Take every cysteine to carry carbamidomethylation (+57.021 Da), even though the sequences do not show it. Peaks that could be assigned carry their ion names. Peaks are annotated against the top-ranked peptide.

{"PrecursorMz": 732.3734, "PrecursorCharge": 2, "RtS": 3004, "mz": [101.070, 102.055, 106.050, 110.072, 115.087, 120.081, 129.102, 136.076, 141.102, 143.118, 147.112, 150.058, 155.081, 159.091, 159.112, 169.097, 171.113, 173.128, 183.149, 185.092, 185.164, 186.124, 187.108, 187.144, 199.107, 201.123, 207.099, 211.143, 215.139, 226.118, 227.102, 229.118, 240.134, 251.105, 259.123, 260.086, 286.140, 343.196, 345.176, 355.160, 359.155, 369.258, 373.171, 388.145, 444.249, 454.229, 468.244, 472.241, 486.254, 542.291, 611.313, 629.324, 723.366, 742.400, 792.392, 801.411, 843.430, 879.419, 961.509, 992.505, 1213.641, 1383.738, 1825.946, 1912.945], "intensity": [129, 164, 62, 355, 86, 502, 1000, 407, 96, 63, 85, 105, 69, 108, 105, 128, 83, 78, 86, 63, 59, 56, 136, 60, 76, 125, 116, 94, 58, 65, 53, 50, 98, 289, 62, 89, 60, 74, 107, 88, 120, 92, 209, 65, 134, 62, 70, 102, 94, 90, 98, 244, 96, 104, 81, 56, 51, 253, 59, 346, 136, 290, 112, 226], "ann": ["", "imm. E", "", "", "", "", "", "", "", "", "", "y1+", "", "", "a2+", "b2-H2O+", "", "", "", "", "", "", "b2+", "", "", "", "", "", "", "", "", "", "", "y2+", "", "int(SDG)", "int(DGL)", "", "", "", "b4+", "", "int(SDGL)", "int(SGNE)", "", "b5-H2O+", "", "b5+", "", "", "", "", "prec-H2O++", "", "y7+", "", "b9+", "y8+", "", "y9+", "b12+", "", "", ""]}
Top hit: VSDGLLSGNEKITM
Estimated confidence: secure, 99%
Other contenders: nothing close
PTMs: none | Elemental formula: C61H106N16O23S | Calculated mass: 1462.7337 Da | Share of listed intensity explained: 30% | Bonds covered: 8 of 13 | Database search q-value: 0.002 | Protein match: Keratin, type I cytoskeletal 19 (Krt19, P19001) | Protein's organism: Mus musculus

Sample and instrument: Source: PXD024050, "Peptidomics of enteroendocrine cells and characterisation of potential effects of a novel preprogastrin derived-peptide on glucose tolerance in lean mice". Sample species: Mus musculus. Proteolytic digestion was not part of the sample preparation. The instrument in this experiment was Q Exactive.